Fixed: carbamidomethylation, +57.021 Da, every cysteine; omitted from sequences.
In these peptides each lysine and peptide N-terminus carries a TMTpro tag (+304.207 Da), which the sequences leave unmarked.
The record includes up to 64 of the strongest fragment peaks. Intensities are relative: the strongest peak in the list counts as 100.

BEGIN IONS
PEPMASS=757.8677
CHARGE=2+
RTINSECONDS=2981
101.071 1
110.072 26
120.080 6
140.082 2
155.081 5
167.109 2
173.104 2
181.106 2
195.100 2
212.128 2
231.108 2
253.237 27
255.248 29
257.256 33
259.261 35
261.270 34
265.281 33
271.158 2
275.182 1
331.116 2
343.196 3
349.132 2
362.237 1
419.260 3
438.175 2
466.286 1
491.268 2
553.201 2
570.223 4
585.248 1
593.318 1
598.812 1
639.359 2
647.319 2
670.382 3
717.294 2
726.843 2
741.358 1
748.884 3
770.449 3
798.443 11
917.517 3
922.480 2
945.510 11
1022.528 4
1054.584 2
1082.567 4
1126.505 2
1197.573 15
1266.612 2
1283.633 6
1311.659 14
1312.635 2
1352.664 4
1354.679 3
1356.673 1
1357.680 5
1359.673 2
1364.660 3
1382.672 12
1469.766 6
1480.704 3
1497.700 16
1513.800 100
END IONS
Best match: GGPPGQFHDNAN
Conf.: fairly high, 90%
Competing matches: none
Chemical formula: C59[13C]7H96N18[15N]2O21
Calculated mass: 1513.7234 Da
Error: -1.7 ppm
Termini: one end was not made by the enzyme
Fragment annotation: y5 at 570.22; y6 at 717.29; b1 at 362.24; b2 at 419.26; b5 at 670.38; b6 at 798.44; b7 at 945.51; b8 at 1082.57; b11 at 1382.67; y5-NH3 at 553.20; b10-H2O^2 at 647.32; b11-H2O at 1364.66; a6 at 770.45; a7 at 917.52; a11 at 1354.68; int. HDNA at 438.18; immonium Q at 101.07; immonium H at 110.07; immonium F at 120.08

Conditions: The sample material stems from Cricetulus griseus. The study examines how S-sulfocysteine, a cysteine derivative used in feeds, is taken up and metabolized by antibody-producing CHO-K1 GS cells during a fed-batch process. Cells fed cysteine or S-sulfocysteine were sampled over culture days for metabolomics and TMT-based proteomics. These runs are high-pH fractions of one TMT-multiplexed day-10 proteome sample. Sample details: run type: fraction series; strain: CHO-K1 GS; material: cells; extract: tryptic peptides, high pH reversed-phase fraction; fraction: fraction 1. Digested with trypsin. The instrument was timsTOF Pro.